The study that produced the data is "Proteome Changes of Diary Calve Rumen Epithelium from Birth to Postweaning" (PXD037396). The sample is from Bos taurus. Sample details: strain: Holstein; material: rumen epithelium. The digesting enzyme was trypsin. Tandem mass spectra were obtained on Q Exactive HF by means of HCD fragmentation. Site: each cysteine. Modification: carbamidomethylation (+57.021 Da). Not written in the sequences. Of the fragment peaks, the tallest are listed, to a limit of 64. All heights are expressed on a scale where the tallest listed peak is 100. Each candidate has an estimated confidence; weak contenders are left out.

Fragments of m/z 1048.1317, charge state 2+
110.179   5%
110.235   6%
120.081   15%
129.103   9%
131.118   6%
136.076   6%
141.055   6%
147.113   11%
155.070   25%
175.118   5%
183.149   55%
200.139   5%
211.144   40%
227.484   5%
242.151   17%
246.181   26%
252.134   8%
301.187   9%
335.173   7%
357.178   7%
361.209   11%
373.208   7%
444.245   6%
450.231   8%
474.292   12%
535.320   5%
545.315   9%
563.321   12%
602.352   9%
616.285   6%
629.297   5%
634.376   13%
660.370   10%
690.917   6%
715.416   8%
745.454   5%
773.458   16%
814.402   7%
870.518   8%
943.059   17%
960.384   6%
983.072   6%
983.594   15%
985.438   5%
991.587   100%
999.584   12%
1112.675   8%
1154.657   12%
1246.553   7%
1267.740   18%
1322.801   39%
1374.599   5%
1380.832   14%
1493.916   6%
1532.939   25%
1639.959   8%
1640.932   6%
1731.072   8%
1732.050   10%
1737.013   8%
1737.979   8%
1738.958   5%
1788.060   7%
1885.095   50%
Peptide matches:
#1 LPPGPTPLPILGNILQLDVK | 99%
Mods: none
Chemical formula: C99H167N23O26
Error: +1.7 ppm
Intensity explained: 69%
Backbone bonds with an ion: 16 of 19
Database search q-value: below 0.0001
Observed mass: 2094.249 Da
Fragment assignments: {"y19^2+": 991.587, "a2": 183.149, "y18": 1885.095, "b2": 211.144, "y12": 1322.801, "y2": 246.181, "y14": 1532.939, "b13": 1267.740, "int LQ": 242.151, "y18^2+": 943.059, "b8": 773.458, "b10": 983.594, "b14": 1380.832, "y9": 999.584, "b6": 563.321, "y4": 474.292, "y1": 147.113, "y3": 361.209, "b7": 660.370, "y5": 602.352, "y1-H2O": 129.103, "b6-H2O": 545.315, "int PPG": 252.134, "b9": 870.518, "y10": 1112.675, "int QLD": 357.178, "y17": 1788.060, "y19-NH3^2+": 983.072, "b15": 1493.916, "a6": 535.320}